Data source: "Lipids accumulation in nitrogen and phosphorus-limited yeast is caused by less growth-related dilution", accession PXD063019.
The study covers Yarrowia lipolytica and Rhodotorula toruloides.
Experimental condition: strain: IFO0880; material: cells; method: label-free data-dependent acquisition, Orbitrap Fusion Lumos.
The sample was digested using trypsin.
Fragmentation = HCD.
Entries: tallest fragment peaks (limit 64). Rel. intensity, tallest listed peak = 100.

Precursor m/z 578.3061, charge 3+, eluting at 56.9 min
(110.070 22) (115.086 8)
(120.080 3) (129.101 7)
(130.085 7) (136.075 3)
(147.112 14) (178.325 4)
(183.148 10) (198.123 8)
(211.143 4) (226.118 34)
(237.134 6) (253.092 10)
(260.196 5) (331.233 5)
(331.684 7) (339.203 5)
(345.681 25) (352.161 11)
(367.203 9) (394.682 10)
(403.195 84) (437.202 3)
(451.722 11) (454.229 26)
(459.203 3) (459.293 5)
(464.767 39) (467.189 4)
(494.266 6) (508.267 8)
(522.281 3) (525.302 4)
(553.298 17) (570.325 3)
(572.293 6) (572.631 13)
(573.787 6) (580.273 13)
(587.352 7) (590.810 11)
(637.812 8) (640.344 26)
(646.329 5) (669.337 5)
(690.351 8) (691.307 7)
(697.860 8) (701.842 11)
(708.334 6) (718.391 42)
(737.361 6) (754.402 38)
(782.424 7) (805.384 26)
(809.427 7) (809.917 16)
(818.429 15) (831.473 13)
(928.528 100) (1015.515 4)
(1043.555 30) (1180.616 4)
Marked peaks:
| m/z | ion |
|---|---|
| 147.112 | y1 +K |
| 260.196 | y2 +I |
| 331.233 | y3 +A |
| 459.293 | y4 +Q |
| 587.352 | y5 +Q |
| 718.391 | y6 +M |
| 831.473 | y7 +I |
| 928.528 | y8 +P |
| 464.767 | y8(2+) |
| 1043.555 | y9 +D |
| 522.281 | y9(2+) |
| 1180.616 | y10 +H |
| 590.810 | y10(2+) |
| 640.344 | y11(2+) +V |
| 697.860 | y12(2+) +D |
| 754.402 | y13(2+) +L |
| 818.429 | y14(2+) +Q |
| 226.118 | b2 +PQ |
| 339.203 | b3 +L |
| 454.229 | b4 +D |
| 553.298 | b5 +V |
| 690.351 | b6 +H |
| 345.681 | b6(2+) |
| 805.384 | b7 +D |
| 403.195 | b7(2+) |
| 451.722 | b8(2+) +P |
| 1015.515 | b9 +I |
| 508.267 | b9(2+) |
| 573.787 | b10(2+) +M |
| 637.812 | b11(2+) +Q |
| 701.842 | b12(2+) +Q |
| 737.361 | b13(2+) +A |
| 129.101 | y1-18 |
| 130.085 | y1-17 |
| 570.325 | y5-17 |
| 809.427 | y14-18(2+) |
| 809.917 | y14-17(2+) |
| 437.202 | b4-17 |
| 394.682 | b7-17(2+) |
| 198.123 | a2 |
| 525.302 | a5 |
| 572.631 | parent-17(3+) |
| 183.148 | internal-PI-28 |
| 211.143 | internal-PI |
| 237.134 | internal-VH |
| 253.092 | internal-HD |
| 352.161 | internal-DVH |
| 459.203 | internal-MQQA |
| 467.189 | internal-DVHD |
| 669.337 | internal-PIMQQA |
| 110.070 | immonium H |
Best hit: PQLDVHDPIMQQAIK 99%
Formula: C76H125N21O23S | Monoisotopic mass: 1731.8978 Da | Precursor error: -0.8 ppm | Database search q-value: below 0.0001 | Neutral mass: 1731.896 Da | Residues whose order the peaks leave open: none